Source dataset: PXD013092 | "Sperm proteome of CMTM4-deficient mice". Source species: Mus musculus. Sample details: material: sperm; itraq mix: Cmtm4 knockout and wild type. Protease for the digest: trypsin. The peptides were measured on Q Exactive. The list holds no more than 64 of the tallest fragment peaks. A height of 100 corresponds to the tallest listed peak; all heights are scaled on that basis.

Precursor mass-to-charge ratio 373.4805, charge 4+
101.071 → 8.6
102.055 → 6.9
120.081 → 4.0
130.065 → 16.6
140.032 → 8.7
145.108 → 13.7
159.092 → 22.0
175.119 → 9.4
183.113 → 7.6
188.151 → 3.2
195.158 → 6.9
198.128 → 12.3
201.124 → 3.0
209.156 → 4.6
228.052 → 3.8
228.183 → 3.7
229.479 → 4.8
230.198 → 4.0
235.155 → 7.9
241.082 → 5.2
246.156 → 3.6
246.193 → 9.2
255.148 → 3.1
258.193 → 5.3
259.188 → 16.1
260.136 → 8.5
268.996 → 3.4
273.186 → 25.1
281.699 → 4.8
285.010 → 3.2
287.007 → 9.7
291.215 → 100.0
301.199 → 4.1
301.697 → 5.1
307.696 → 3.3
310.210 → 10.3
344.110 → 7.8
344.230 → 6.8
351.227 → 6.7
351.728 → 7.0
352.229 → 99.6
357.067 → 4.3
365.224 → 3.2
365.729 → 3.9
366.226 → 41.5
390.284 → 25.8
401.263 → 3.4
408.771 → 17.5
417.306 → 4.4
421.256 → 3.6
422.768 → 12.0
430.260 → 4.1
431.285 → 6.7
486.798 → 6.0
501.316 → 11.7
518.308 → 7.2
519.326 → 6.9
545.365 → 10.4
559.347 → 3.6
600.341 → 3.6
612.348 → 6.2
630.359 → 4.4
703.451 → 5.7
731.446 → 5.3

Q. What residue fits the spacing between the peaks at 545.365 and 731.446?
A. Between the peaks lies a gap of 186.081, matching tryptophan (W), for which the residue mass is 186.079.

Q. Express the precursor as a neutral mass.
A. Result 1489.893 Da; calc: (m/z − 1.00728) × 4.

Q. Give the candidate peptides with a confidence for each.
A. (+144.10)-K(+144.10)QWLQEVK(+144.10) (almost certain)

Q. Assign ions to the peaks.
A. 101.071 is imm(Q), 102.055 is imm(E), 145.108 is tag ion, 159.092 is imm(W), 209.156 is b1++, 273.186 is b2++, 291.215 is y1, 366.226 is b3++, 390.284 is y2, 417.306 is b1, 422.768 is b4++, 486.798 is b5++, 501.316 is y3-H2O, 519.326 is y3, 545.365 is b2, 630.359 is y4-NH3, 703.451 is a3, 731.446 is b3